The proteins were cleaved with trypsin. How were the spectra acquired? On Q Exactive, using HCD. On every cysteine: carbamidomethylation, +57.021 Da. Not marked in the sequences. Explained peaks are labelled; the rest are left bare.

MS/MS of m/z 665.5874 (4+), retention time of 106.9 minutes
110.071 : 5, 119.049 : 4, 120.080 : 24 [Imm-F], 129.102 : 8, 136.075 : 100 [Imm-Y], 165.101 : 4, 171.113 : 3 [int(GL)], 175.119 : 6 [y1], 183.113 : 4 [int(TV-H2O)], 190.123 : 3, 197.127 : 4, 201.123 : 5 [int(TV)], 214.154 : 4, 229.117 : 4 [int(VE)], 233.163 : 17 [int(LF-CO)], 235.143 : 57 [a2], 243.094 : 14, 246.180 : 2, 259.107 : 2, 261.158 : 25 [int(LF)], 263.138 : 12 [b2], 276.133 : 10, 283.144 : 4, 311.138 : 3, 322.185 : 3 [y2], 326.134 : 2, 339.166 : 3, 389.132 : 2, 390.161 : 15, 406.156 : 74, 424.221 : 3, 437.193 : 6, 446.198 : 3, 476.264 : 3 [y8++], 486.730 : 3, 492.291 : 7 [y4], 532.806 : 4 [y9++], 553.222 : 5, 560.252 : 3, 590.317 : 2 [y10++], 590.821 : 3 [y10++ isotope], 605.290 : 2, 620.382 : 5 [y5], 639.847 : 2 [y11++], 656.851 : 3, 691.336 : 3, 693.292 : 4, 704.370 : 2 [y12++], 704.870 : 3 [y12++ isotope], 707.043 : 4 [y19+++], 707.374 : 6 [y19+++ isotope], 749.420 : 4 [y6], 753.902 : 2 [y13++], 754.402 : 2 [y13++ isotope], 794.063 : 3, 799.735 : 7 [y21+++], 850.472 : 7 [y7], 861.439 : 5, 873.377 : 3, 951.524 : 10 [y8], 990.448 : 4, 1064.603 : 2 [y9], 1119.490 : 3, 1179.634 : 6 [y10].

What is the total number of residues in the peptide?
Residue count: 23.

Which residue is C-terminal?
Arginine (R)

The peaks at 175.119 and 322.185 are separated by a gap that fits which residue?
The peaks are 147.066 apart, matching phenylalanine (F) with residue mass 147.068.

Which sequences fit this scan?
YVYDSRGNPTVEVDLTTEKGLFR 99%

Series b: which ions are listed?
b2.